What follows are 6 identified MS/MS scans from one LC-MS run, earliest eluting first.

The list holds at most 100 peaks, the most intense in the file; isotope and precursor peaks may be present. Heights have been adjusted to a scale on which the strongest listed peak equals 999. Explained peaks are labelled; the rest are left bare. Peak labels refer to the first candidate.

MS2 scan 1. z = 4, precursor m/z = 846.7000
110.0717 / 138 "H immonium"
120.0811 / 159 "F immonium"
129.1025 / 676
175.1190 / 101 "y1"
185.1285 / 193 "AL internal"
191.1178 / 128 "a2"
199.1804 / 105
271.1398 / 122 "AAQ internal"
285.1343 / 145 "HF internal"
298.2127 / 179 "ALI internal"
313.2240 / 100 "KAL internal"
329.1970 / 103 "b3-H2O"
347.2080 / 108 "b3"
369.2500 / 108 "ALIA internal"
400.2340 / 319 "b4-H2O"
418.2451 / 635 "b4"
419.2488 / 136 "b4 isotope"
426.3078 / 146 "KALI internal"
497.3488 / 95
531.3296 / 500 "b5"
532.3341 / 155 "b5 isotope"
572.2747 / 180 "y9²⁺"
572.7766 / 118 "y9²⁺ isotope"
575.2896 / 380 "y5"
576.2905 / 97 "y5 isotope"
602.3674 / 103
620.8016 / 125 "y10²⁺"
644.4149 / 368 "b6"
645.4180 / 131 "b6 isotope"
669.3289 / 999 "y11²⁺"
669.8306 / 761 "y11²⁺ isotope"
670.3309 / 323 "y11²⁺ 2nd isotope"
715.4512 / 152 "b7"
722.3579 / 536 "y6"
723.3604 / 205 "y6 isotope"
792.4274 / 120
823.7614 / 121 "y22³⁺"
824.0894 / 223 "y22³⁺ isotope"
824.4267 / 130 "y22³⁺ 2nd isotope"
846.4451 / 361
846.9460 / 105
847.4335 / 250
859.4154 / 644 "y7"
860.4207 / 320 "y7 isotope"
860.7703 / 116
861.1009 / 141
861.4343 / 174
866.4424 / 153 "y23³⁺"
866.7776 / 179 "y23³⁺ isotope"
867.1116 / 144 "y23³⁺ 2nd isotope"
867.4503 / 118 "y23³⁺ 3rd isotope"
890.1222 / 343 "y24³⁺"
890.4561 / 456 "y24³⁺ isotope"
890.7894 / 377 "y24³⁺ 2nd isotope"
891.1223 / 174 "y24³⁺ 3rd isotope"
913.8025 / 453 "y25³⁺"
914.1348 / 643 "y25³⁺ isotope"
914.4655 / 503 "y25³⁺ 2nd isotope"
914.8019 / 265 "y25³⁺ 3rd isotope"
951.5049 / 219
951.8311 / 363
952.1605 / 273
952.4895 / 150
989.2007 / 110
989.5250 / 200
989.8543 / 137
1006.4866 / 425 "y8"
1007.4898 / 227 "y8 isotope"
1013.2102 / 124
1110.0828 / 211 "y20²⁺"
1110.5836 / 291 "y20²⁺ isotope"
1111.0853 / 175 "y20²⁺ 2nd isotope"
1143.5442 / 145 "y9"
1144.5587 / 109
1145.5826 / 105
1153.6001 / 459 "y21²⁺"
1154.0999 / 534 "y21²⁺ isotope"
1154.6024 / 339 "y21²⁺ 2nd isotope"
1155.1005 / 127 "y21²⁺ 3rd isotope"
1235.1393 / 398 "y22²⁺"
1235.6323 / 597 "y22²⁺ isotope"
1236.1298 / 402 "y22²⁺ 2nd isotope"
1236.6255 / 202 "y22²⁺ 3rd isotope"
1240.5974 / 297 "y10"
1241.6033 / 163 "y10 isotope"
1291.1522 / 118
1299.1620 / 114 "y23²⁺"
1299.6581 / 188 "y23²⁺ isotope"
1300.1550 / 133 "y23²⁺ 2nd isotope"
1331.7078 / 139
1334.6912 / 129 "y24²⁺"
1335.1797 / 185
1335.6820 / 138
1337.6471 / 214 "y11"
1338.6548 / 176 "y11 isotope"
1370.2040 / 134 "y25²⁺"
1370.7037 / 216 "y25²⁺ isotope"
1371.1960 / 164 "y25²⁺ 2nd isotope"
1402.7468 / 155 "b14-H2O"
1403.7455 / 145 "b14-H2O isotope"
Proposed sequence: AFKALIAAQYSGAQVRVLSAPPHFHFGQTNR as its M+1 isotope
ID confidence: 0.85
Close rivals: AFKALIAAQ[+0.9840]YSGAQVRVLSAPPHFHFGQTNR (confidence 0.05)
The extra dalton could be deamidation or an isotope peak.
Intensity explained: 81%; Protein match: Elongation factor 1-gamma (EEF1G, P26641); Position in protein: 15-45; Order taken from the database: A1-K3, G12-A20, G27-N30

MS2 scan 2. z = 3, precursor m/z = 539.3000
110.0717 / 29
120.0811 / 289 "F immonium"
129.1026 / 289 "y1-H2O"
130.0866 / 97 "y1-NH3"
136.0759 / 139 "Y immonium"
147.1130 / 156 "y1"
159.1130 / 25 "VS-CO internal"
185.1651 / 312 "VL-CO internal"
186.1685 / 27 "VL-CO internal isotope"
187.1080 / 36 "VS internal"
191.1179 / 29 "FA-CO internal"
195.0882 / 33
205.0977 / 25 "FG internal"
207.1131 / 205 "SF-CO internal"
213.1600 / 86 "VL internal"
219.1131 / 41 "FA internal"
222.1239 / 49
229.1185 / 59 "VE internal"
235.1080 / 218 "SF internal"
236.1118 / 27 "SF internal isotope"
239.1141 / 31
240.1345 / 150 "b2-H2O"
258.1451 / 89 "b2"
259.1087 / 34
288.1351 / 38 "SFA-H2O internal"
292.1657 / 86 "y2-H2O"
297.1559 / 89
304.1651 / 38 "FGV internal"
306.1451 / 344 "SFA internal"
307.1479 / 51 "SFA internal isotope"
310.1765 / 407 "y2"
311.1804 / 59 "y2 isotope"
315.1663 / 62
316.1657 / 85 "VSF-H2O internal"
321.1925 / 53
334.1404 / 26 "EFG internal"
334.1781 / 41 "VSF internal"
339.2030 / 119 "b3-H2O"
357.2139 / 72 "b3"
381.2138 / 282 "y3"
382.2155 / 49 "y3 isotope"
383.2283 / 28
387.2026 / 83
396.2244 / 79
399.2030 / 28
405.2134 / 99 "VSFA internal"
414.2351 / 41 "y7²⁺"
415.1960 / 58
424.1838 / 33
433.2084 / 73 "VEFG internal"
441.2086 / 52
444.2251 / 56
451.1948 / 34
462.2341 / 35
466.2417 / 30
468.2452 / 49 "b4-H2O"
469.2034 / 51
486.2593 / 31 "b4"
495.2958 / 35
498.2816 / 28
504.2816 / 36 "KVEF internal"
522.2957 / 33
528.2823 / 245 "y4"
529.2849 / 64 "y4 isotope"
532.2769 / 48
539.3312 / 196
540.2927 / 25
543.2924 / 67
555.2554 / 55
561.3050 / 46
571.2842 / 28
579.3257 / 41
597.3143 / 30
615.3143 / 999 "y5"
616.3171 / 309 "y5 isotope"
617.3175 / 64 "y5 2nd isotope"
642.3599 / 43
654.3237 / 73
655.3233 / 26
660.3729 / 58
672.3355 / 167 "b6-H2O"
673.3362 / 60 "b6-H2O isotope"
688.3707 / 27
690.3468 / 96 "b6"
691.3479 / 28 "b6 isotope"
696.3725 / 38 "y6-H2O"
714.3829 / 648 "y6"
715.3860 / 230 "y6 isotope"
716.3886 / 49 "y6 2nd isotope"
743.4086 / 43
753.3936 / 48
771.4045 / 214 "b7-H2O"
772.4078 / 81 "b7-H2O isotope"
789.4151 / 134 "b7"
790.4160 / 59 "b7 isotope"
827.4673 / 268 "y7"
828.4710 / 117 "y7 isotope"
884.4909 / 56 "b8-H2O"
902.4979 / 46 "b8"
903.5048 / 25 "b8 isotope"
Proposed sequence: EKVEFGVLVSFAYK
ID confidence: 0.90
Intensity explained: 81%; Protein match: Valine--tRNA ligase (VARS1, P26640); Position in protein: 508-521; Order taken from the database: E1-K2, F5-G6

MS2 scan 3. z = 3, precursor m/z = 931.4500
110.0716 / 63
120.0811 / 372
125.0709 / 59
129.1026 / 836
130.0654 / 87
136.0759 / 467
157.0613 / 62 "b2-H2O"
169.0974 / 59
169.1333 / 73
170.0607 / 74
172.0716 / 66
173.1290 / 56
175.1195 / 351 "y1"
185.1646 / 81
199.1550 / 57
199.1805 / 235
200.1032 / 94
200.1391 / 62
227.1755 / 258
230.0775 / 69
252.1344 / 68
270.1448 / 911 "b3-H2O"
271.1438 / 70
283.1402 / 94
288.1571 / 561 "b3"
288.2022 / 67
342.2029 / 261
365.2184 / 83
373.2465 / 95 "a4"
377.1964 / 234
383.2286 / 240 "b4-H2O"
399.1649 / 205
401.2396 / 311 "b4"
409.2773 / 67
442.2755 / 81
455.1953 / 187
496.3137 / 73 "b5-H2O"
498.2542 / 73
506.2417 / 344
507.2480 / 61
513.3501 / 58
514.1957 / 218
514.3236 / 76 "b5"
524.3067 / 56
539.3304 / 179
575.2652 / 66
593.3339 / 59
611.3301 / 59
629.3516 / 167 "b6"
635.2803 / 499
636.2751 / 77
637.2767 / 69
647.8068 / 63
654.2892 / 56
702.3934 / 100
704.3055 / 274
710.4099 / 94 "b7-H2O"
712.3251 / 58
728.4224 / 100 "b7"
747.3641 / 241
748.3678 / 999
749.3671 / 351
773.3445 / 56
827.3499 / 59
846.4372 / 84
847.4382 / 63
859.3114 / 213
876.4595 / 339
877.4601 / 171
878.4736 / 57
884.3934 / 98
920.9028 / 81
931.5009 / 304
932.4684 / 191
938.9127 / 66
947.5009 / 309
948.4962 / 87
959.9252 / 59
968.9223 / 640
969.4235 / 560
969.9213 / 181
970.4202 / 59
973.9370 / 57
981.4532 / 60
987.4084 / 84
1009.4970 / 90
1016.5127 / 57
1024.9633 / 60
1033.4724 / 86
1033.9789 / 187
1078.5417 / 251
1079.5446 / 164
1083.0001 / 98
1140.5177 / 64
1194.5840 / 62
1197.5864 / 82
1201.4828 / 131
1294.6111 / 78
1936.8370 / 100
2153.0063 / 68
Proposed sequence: SSILLDVKPWDDETDMAQLEAC[+57.0215]VR as its M+1 isotope
ID confidence: 0.85
Close rivals: SSILLDVKPWDDETDMAQ[+0.9840]LEAC[+57.0215]VR (confidence 0.05)
The extra dalton could be deamidation or an isotope peak.
Intensity explained: 18%; Protein match: Elongation factor 1-delta (EEF1D, P29692); Position in protein: 196-219; Order taken from the database: S1-I3, K8-V23

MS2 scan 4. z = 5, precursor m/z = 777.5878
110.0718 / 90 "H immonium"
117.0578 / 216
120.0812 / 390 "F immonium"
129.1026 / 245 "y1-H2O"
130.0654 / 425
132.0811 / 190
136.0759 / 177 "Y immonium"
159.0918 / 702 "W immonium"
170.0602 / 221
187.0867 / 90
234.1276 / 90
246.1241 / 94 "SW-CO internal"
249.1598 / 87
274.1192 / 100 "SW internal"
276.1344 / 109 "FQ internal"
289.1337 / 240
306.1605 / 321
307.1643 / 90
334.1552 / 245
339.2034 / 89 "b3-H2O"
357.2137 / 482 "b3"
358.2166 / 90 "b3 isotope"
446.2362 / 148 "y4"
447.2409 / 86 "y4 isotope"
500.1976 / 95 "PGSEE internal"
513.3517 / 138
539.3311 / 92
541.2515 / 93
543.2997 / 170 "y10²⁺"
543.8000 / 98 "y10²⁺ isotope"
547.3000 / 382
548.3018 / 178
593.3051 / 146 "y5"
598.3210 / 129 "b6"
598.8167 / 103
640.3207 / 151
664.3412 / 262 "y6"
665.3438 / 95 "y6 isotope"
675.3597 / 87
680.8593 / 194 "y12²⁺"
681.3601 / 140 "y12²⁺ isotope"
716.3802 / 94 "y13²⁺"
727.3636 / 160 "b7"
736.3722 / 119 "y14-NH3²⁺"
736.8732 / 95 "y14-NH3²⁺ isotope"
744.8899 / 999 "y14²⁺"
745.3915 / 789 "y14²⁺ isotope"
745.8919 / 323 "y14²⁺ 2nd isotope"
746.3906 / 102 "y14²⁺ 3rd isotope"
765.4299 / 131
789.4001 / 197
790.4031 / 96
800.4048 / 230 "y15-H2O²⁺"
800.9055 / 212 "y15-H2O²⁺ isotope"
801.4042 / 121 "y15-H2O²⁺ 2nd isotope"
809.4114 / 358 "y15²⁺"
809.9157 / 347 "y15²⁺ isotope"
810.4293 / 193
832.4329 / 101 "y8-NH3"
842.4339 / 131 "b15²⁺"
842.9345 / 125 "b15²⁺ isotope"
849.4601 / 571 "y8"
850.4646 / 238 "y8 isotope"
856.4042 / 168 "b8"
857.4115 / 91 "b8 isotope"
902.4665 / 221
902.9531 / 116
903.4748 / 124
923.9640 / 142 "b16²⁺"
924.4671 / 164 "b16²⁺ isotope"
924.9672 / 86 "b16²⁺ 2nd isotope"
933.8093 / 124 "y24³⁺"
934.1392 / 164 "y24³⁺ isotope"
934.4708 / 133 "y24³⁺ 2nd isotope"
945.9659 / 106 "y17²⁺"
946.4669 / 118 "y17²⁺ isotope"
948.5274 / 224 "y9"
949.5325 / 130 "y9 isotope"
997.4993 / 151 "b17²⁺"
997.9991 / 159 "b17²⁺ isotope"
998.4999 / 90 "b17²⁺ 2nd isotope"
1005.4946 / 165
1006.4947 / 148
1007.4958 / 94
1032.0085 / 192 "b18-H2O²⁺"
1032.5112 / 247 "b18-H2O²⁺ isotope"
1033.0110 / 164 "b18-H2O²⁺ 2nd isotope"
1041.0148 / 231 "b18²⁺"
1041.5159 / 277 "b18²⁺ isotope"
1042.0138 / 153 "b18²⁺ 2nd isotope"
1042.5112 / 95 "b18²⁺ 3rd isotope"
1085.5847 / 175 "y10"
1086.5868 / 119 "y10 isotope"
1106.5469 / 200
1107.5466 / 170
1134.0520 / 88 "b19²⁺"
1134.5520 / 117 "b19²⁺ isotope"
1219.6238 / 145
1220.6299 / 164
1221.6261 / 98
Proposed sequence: KLDPGSEETQTLVREYFSWEGAFQHVGKAFNQGK
ID confidence: 0.99
Intensity explained: 70%; Protein match: Elongation factor 1-gamma (EEF1G, P26641); Position in protein: 401-434; Order taken from the database: K1-D3, P4-S6, T9-Q10, T11-E15, F23-Q24, G27-K28, N31-K34

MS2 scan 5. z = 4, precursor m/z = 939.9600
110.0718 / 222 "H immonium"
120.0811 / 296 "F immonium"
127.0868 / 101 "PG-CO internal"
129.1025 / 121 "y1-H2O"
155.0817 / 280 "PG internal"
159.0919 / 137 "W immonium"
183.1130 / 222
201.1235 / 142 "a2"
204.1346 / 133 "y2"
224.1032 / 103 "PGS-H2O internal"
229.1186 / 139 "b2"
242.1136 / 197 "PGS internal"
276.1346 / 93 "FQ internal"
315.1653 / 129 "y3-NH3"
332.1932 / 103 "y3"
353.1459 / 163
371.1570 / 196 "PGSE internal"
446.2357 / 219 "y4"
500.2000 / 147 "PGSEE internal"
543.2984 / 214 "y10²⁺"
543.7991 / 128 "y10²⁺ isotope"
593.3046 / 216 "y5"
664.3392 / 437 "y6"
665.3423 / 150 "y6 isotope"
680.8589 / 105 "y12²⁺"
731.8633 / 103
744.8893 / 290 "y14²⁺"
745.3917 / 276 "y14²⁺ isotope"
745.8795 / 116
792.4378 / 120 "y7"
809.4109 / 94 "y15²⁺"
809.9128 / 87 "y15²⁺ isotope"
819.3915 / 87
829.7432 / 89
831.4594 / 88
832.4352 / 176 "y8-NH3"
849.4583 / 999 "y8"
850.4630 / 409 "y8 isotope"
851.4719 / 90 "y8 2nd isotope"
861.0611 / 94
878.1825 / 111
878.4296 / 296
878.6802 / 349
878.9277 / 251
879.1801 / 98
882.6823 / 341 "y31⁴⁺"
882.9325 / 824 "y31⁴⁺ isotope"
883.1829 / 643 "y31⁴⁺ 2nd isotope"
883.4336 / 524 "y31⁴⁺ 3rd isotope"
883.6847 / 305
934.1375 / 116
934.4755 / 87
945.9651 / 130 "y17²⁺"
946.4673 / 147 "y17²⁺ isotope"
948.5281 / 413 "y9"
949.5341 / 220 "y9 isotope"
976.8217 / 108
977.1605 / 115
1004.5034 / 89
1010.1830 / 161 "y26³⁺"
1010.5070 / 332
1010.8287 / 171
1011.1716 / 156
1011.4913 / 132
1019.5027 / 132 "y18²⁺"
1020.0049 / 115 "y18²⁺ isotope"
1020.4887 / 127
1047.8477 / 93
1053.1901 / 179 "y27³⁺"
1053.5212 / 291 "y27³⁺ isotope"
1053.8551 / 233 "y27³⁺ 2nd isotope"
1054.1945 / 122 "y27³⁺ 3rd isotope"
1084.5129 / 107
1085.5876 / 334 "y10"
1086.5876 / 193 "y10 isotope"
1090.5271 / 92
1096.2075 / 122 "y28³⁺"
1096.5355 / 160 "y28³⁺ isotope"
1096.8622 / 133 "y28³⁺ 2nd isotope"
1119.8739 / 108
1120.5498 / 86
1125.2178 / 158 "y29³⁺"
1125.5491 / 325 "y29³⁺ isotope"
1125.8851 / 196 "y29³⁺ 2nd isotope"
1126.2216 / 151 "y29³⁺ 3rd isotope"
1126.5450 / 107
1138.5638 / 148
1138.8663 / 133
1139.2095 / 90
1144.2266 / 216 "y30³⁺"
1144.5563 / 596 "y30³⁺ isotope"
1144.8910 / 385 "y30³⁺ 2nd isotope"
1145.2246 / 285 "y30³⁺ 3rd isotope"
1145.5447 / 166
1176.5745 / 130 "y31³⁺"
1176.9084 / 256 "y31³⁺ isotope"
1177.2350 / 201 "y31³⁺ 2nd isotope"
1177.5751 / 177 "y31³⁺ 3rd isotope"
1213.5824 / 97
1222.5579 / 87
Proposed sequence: LDPGSEETQTLVREYFSWEGAFQHVGKAFNQGK as its M+1 isotope
ID confidence: 0.90
Intensity explained: 75%; Protein match: Elongation factor 1-gamma (EEF1G, P26641); Position in protein: 402-434; Order taken from the database: L1-D2, T8-Y15, S17-W18, G20-A21, F22-Q23, G32-K33

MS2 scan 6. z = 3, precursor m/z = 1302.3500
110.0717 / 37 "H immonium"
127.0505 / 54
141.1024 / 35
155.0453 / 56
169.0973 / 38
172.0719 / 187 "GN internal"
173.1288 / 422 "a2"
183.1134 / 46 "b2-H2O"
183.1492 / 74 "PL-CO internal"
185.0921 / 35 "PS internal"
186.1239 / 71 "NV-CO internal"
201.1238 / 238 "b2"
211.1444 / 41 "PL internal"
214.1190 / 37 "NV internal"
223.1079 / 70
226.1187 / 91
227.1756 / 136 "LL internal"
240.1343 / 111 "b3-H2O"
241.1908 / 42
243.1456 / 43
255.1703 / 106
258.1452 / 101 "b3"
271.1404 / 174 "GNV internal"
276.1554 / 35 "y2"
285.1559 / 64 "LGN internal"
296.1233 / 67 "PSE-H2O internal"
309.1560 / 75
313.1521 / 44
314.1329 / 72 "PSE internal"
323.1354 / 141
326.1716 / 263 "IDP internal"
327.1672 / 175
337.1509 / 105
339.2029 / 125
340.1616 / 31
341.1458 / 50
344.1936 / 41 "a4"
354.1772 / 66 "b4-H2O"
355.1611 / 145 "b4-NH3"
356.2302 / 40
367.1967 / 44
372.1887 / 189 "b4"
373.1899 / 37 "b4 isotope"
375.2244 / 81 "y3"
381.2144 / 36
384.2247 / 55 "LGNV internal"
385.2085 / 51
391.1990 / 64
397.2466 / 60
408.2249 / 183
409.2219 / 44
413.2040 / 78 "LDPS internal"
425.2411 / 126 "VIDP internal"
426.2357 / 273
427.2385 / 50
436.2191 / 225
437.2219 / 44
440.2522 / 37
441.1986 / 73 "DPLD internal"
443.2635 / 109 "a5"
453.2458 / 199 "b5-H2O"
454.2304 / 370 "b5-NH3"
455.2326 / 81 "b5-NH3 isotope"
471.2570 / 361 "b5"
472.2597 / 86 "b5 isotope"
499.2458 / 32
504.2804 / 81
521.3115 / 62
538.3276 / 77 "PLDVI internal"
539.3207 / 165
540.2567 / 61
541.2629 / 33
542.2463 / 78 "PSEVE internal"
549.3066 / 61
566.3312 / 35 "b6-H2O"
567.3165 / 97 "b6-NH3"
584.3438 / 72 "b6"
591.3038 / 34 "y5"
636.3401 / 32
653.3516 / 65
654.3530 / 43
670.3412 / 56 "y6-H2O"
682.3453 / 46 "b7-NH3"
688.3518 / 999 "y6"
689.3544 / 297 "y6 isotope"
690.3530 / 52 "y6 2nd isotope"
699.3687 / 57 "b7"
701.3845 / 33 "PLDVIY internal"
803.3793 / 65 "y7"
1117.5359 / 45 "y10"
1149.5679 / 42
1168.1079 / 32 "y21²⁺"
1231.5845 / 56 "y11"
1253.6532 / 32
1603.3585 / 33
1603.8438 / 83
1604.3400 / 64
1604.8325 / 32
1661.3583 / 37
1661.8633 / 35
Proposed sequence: SLGNVIDPLDVIYGISLQGLHNQLLNSNLDPSEVEK as its M+1 isotope
ID confidence: 0.85
Close rivals: other (confidence 0.15)
Intensity explained: 65%; Protein match: Valine--tRNA ligase (VARS1, P26640); Position in protein: 866-901; Order taken from the database: S1-L2, P8-I15, S16-L25, S27-L29, S32-E33, E35-K36

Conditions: Sample organism: Homo sapiens. The digesting enzyme was trypsin. The technique used to fragment the peptides was HCD.